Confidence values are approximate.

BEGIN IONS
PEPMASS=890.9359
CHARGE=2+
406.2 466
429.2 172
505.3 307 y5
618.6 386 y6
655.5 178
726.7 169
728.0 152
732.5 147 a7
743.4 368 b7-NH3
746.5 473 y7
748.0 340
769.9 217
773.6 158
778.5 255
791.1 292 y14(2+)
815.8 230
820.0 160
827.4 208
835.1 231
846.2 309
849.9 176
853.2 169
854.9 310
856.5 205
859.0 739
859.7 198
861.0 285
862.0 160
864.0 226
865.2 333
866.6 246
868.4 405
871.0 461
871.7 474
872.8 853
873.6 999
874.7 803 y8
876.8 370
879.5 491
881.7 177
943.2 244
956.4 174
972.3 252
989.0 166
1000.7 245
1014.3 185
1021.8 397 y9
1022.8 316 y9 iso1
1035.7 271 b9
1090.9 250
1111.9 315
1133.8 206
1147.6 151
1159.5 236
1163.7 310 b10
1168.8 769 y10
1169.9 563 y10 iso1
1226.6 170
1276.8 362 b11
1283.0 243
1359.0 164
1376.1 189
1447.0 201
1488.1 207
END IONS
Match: AENNALM[+15.9949]FQQIVSGSR
Chance of being right: 0.99
Calculated monoisotopic mass: 1779.8574 Da | Precursor mass error: -0.1 ppm | Organism: Selaginella moellendorffii | Order taken from the database: A1-E2, N3-L6, V12-R16

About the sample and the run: The sample material stems from Selaginella moellendorffii. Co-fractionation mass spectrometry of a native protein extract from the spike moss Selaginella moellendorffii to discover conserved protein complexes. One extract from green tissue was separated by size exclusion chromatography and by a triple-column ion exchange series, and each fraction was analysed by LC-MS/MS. Conditions of this sample: run type: fraction series; material: green tissue; extract: native protein extract, size exclusion chromatography; fraction: SEC fraction 33. The peptides result from digestion with trypsin. Which instrument? Orbitrap Fusion Lumos. Fragment tolerance: 0.5 m/z.